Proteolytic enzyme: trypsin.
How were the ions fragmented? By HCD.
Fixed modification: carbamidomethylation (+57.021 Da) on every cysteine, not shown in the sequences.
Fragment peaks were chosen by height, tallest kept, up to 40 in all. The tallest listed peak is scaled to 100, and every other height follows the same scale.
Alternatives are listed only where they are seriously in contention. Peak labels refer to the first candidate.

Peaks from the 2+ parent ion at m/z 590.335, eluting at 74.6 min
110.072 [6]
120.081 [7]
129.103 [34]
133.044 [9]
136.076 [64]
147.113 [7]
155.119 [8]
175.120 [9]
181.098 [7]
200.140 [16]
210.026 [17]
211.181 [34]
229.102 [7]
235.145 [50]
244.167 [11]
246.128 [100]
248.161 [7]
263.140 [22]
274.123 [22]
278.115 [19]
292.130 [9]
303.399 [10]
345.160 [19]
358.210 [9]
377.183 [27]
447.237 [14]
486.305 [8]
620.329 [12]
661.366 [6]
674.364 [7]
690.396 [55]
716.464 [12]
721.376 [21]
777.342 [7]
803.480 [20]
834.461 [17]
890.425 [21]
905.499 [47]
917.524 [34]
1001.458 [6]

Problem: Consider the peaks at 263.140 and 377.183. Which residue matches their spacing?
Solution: The residue matching the gap of 114.043 is asparagine (N), residue mass 114.043.

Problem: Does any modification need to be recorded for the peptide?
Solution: No, there is none to report.

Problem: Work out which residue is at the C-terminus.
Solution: K, that is, lysine.

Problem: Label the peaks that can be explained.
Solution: y1 at 147.113, y2 at 244.167, y3 at 358.210, y4 at 486.305, y6 at 690.396, y7 at 803.480, y8 at 917.524, b2 at 263.140, b3 at 377.183, y1-H2O at 129.103, a2 at 235.145, internal-GFKN at 447.237, Imm-F at 120.081, Imm-Y at 136.076

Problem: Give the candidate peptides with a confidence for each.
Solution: VYNIGFKNPK (confident, 99%)

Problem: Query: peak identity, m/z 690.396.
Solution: m/z 690.396 is due to y6, that is, the last 6 residues (GFKNPK), charge 1+.